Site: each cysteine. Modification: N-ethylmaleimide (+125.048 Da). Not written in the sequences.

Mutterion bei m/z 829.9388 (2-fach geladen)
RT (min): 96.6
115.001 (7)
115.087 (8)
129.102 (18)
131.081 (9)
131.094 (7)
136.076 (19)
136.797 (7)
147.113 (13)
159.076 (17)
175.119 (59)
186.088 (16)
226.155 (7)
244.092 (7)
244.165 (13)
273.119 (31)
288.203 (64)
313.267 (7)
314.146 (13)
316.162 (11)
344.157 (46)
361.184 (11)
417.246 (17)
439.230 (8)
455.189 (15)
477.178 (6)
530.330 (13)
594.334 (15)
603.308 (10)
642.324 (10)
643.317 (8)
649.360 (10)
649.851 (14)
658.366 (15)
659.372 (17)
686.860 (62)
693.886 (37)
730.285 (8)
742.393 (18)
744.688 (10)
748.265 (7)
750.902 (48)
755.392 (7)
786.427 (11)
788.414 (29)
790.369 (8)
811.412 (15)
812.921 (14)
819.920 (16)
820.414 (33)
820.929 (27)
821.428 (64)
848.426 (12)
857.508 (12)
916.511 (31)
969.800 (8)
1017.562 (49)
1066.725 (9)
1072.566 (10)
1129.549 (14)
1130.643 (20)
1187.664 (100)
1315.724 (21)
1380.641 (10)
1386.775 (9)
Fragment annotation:
175.119  y1
288.203  y2
417.246  y3
530.330  y4
659.372  y5
788.414  y6
916.511  y7
1017.562  y8
1130.643  y9
1187.664  y10
594.334  y10 2+
1315.724  y11
658.366  y11 2+
693.886  y12 2+
750.902  y13 2+
786.427  y14 2+
159.076  b2
273.119  b3
344.157  b4
642.324  b7
1129.549  b11
649.360  y11-H2O 2+
649.851  y11-NH3 2+
742.393  y13-NH3 2+
455.189  b5-NH3
131.081  a2
316.162  a4
820.929  precursor-H2O 2+
821.428  precursor-NH3 2+
186.088  int AN
314.146  int NAQ
Ranking:
* SANAQGLTKEEIELR | 0.99
Formula: C69H119N21O26; Mass error: -0.3 ppm; Intensity explained: 68%; Bond coverage: 14 of 14; Measured neutral mass: 1657.863 Da; Residues whose order the peaks leave open: none

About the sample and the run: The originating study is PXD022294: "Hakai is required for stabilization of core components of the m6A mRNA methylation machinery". Source organism: Drosophila melanogaster. Conditions of this sample: strain: S2R+; material: cells; genotype: control knockdown (lacZ dsRNA). Digestion: trypsin. Recorded with HCD fragmentation (instrument: Q Exactive Plus).